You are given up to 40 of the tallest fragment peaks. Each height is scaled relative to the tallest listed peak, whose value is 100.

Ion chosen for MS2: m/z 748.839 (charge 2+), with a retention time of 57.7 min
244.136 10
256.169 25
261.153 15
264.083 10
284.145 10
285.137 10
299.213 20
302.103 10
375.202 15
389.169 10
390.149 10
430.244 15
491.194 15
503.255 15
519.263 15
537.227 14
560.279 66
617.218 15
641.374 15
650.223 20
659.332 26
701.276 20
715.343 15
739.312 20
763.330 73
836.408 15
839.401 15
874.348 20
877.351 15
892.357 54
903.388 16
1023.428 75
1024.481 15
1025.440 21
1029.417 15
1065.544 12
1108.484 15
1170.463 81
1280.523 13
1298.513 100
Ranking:
#1 VVGAFMEGGSGDENK, 90%
Modifications: none
Elemental formula: C62H97N17O24S
Calculated mass: 1495.6613 Da
Intensity explained: 41%
Cleavages seen: 6 of 14
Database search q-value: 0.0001
Ions assigned: b3 at 256.169, y2 at 261.153, internal VGAF at 375.202, y8 at 763.330, y9-H2O at 874.348, y9 at 892.357, y11 at 1170.463, y13-H2O at 1280.523, y13 at 1298.513

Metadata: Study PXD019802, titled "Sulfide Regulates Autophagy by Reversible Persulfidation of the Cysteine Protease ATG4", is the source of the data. The sample was sourced from Arabidopsis thaliana. Conditions of this sample: genotype: wild type; material: leaf; treatment: abscisic acid; time: 3 h; medium: soil; extract: persulfidated proteins (tag-switch, streptavidin enrichment). The proteins underwent trypsin digestion. For these measurements the instrument was TripleTOF 5600.